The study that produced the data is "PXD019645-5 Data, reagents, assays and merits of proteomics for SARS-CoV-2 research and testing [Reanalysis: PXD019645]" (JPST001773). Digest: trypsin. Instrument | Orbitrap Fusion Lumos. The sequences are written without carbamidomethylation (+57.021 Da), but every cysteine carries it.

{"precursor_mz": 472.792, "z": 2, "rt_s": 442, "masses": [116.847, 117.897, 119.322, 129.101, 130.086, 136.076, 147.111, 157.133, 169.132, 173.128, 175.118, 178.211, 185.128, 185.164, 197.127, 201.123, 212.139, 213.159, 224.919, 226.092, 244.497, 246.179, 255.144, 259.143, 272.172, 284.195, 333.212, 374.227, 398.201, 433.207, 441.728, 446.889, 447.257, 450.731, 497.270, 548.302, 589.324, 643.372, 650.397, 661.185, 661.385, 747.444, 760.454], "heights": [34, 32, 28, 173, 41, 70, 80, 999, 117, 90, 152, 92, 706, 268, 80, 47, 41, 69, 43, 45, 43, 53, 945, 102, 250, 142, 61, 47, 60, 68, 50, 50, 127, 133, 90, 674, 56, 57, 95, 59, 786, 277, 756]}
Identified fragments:
  147.111 y1
  246.179 y2
  333.212 y3
  447.257 y4
  548.302 y5
  661.385 y6
  760.454 y7
  185.128 b2
  284.195 b3
  129.101 y1-H2O
  130.086 y1-NH3
  643.372 y6-H2O
  157.133 a2
  185.164 internal LV-CO
  213.159 internal LV
Top candidate: ALVITNSVK
Estimated confidence: secure, 99%
Lower-ranked matches: none close
Mods: none; Monoisotopic mass: 943.5702 Da; Observed mass: 943.569 Da; Stretches of unproven order: A1-L2